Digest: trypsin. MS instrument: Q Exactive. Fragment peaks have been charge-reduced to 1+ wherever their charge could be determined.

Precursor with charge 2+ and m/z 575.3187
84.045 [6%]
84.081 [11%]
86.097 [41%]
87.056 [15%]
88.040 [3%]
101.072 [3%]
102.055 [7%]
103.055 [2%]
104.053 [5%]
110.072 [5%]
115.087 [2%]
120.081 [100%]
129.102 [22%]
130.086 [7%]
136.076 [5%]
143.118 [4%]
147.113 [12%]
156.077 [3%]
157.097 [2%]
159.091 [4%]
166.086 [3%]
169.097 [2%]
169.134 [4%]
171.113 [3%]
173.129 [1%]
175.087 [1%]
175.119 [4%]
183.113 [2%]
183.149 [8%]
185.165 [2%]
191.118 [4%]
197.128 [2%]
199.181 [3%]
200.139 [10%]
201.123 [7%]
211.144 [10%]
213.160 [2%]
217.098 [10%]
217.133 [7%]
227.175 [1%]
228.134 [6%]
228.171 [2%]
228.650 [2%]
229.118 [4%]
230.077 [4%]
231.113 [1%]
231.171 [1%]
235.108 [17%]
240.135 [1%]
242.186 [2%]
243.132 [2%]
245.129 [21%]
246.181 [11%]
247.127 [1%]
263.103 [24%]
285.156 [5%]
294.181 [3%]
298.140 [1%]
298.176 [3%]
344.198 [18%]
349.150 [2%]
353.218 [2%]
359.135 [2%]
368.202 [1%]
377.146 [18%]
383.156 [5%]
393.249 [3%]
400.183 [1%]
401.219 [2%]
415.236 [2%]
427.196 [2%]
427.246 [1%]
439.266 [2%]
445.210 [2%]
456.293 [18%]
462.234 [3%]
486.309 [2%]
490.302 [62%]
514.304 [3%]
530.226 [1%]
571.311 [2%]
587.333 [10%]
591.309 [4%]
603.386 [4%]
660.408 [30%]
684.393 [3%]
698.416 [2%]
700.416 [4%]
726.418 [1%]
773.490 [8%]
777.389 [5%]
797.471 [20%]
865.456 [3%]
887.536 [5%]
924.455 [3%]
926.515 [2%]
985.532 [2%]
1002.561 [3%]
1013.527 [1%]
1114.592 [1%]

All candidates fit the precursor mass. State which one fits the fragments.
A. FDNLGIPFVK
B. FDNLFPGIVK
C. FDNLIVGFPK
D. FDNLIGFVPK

A. b and y ions that find a matching peak: 11 for A, 8 for B, 7 for C and 8 for D.

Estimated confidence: confident, 99%
Explained peaks: {"84.081": "immonium K-NH3", "86.097": "immonium L/I", "87.056": "immonium N", "88.040": "immonium D", "120.081": "immonium F", "129.102": "y1-H2O", "130.086": "y1-NH3", "143.118": "int. LG-CO", "147.113": "y1", "171.113": "int. LG", "183.149": "int. IP-CO", "200.139": "int. NL-CO", "211.144": "int. IP", "217.133": "int. PF-CO", "228.134": "int. NL", "228.171": "y2-H2O", "230.077": "int. DN", "235.108": "a2", "245.129": "int. PF", "246.181": "y2", "263.103": "b2", "285.156": "int. NLG", "344.198": "int. PFV", "349.150": "a3", "359.135": "b3-H2O", "377.146": "b3", "393.249": "y3", "400.183": "int. DNLG", "415.236": "int. GIPF", "490.302": "y4", "530.226": "b5-NH3", "603.386": "y5", "660.408": "y6", "773.490": "y7", "887.536": "y8", "1002.561": "y9"}